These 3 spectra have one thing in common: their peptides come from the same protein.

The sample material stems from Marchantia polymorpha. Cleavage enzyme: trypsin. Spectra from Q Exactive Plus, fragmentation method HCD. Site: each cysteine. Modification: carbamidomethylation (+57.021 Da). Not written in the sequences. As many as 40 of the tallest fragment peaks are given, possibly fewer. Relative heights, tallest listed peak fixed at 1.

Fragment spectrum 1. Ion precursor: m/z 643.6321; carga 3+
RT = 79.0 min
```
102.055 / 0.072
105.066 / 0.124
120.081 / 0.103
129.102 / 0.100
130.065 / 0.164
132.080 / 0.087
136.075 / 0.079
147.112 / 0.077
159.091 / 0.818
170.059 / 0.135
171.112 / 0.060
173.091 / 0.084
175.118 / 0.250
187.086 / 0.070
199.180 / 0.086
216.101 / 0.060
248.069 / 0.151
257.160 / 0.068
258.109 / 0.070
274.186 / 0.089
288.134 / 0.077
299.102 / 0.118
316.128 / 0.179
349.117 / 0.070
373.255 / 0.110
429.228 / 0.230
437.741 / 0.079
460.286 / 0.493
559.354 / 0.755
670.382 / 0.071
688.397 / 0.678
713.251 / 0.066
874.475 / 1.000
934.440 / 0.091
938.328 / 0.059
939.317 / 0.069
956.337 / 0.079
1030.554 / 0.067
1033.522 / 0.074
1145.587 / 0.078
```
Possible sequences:
#1 SCTYNSADGVWEVSVVR (almost certain)
Explained peaks: y(7) 874.48; W immonium 159.09; y(5) 559.35; y(6) 688.40; y(4) 460.29; y(1) 175.12; y(7)-17^2 429.23; int. WE 316.13; b(2) 248.07; y(3) 373.26; y(2) 274.19; b(9) 956.34; Y immonium 136.08; y(7)^2 437.74; y(10) 1145.59; int. WE-28 288.13; E immonium 102.06; y(6)-18 670.38; b(3) 349.12; b(9)-17 939.32; y(2)-17 257.16; b(6) 713.25; b(9)-18 938.33

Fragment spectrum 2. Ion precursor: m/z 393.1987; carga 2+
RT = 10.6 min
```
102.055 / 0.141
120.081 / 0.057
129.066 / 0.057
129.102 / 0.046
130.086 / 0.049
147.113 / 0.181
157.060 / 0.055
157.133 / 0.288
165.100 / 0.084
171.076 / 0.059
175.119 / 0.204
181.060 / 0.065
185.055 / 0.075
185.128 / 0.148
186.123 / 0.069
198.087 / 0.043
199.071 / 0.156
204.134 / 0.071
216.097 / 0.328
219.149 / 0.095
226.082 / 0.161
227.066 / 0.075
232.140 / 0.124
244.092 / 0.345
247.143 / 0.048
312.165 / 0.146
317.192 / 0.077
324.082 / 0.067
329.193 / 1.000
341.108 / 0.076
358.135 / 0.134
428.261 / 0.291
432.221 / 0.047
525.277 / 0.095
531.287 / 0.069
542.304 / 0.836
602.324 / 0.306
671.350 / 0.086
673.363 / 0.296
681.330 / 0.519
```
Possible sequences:
#1 NENVPGR (almost certain)
Explained peaks: y(3) 329.19; y(5) 542.30; b(2) 244.09; a(2) 216.10; y(4) 428.26; y(1) 175.12; b(2)-18 226.08; y(3)-17 312.17; E immonium 102.06; b(3) 358.14; y(2) 232.14; y(5)-17 525.28; y(6) 671.35; b(3)-17 341.11; b(2)-17 227.07

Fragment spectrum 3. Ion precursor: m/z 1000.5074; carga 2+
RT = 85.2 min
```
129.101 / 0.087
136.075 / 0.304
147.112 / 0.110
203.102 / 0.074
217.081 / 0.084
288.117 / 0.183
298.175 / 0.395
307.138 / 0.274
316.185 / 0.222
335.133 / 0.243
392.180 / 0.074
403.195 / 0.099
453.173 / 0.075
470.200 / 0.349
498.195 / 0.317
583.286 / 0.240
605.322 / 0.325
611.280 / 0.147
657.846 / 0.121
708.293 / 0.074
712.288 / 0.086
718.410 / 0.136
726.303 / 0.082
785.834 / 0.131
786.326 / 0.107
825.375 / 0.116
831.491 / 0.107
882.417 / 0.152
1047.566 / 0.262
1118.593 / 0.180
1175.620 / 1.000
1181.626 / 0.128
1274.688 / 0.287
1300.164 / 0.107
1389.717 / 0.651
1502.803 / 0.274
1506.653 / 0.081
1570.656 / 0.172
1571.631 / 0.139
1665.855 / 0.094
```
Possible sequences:
#1 GGGYYIDVGASELISNGSIK (almost certain)
Explained peaks: y(12) 1175.62; y(14) 1389.72; a(5) 470.20; y(6) 605.32; b(5) 498.20; Y immonium 136.08; y(13) 1274.69; a(4) 307.14; y(15) 1502.80; y(10) 1047.57; b(4) 335.13; a(6) 583.29; int. ASE 288.12; y(11) 1118.59; b(6) 611.28; y(7) 718.41; b(8) 825.38; y(1) 147.11; y(8) 831.49; y(16) 1665.86; y(1)-18 129.10; int. SE 217.08; b(7) 726.30; int. YID 392.18; b(7)-18 708.29

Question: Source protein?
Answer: indole-3-pyruvate monooxygenase (Mp_6g01420, A0AAF6BME2).

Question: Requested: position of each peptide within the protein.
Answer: NENVPGR (147-153), SCTYNSADGVWEVSVVR (270-286), GGGYYIDVGASELISNGSIK (462-481).

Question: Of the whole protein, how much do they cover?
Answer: A total of 44 of 608 residues (7%).